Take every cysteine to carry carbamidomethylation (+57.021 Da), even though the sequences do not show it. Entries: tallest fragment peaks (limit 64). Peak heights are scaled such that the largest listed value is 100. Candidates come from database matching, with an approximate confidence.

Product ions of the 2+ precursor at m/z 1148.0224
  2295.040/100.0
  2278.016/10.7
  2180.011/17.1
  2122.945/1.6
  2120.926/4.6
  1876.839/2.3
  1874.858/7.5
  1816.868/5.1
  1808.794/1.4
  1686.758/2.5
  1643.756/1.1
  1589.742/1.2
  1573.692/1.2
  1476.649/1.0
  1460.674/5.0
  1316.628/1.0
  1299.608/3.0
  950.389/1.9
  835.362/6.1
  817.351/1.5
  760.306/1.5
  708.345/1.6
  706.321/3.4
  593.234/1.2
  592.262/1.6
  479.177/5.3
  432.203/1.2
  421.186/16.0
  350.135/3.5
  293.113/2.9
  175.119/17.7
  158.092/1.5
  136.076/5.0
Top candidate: DAYEILNCPLRDELGDMDR
Probability correct: 0.99
Formula: C95H151N27O35S2
Theoretical neutral mass: 2294.0307 Da
Mass error: -0.2 ppm
Share of listed intensity explained: 90%
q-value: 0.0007
Protein: Nucleolar protein 11 (LOC118272354, A0A9R0EMV1)
Location: 172-190
Taxon: Spodoptera frugiperda
Order not shown by the fragments: A2-Y3, L6-N7, P9-R11, G15-D16, M17-D18
Fragment ions:
- 175.119: y1
- 421.186: y3
- 593.234: y5
- 706.321: y6
- 835.362: y7
- 950.389: y8
- 1316.628: y11
- 1476.649: y12
- 1816.868: y15
- 2180.011: y18
- 350.135: b3
- 479.177: b4
- 592.262: b5
- 1460.674: b12
- 1874.858: b16
- 2120.926: b18
- 158.092: y1-17
- 817.351: y7-18
- 1299.608: y11-17
- 1686.758: y14-17
- 2295.040: precursor
- 293.113: YE internal
- 136.076: imm. Y

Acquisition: The study covers Spodoptera frugiperda and Trichoplusia ni. Sample conditions: strain: Sf21; material: cells; extract: tryptic peptides, high pH reversed-phase prefractionated; method: MaxQuant Andromeda peak list, HCD FTMS. Digestion: trypsin. Note that fragments of known charge are reported as if singly charged.